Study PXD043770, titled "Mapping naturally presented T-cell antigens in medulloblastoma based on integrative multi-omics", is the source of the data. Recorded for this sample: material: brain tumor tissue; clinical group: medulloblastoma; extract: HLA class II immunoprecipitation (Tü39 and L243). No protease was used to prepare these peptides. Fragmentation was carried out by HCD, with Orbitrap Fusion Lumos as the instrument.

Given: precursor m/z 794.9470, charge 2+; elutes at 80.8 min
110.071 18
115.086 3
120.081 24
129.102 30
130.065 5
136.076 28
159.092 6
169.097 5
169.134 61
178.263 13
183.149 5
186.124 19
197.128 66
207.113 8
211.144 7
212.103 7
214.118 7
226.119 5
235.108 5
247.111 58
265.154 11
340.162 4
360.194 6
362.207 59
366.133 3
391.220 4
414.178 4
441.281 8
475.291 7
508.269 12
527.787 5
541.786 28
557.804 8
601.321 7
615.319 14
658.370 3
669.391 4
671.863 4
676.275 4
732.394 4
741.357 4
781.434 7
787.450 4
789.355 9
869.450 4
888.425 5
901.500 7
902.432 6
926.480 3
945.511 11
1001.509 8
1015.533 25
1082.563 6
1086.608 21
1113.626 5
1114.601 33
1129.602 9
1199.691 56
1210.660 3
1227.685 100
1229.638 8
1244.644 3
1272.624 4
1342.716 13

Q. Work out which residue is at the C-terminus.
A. The residue is phenylalanine (F).

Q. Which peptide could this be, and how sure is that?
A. AYPRISVNNVLPVF (secure, 99%)

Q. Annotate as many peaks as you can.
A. b11+ (1227.685) | y3+ (362.207) | a11+ (1199.691) | b10+ (1114.601) | Y immonium (136.076) | b9+ (1015.533) | F immonium (120.081) | a10+ (1086.608) | b9++ (508.269) | y2+ (265.154) | b10++ (557.804) | a2+ (207.113) | y4+ (475.291) | b2+ (235.108) | b7+ (787.450) | b11-NH3+ (1210.660)

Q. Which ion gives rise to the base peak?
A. What appears at m/z 1227.685 is b11+, namely the first 11 residues (AYPRISVNNVL), charge 1+.

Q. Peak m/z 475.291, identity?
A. The ion y4+ gives the peak at m/z 475.291; it corresponds to the last 4 residues (LPVF), charge 1+.